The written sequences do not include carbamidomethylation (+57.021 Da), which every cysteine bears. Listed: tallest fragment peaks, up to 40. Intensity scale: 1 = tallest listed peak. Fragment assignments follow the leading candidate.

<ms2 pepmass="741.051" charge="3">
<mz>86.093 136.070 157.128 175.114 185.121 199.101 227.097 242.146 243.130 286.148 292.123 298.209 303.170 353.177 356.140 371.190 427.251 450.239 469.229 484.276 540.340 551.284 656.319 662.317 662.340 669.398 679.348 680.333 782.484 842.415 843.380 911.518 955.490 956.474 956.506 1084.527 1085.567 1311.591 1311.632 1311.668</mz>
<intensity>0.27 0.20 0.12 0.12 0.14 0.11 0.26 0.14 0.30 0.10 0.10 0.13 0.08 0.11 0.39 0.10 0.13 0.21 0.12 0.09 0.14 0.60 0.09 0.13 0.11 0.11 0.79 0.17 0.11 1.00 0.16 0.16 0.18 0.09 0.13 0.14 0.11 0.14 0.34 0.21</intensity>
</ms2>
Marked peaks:
- immonium L/I, 86.09
- internal LQ, 242.15
- internal LE, 243.13
- y_2-NH3, 286.15
- internal YQ, 292.12
- b_3, 298.21
- y_2, 303.17
- internal ELQ-H2O, 353.18
- internal EPE, 356.14
- internal ELQ, 371.19
- b_4, 427.25
- y_3, 450.24
- b_5, 540.34
- y_4, 551.28
- y_5-NH3, 662.32
- y_5, 679.35
- y_6, 842.42
- y_7, 955.49
- y_8, 1084.53
Proposed peptide: ALLELQLEPEELYQTFQR via the M+1 peak
Confidence: 0.90
Other possibilities: none in contention
Modified residues: none | Chemical formula: C101H158N24O32 | Calculated monoisotopic mass: 2219.1474 Da | Share of listed intensity explained: 62% | Observed mass: 2220.131 Da (M+1 peak) | Order taken from the database: A1-L3, Q6-E10, Q17-R18

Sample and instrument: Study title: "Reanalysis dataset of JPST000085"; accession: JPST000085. The sample was sourced from Homo sapiens. The sample: strain: 585A1 induced pluripotent stem cell line; material: cells. Proteins were subjected to digestion with trypsin. Instrument: TripleTOF 5600.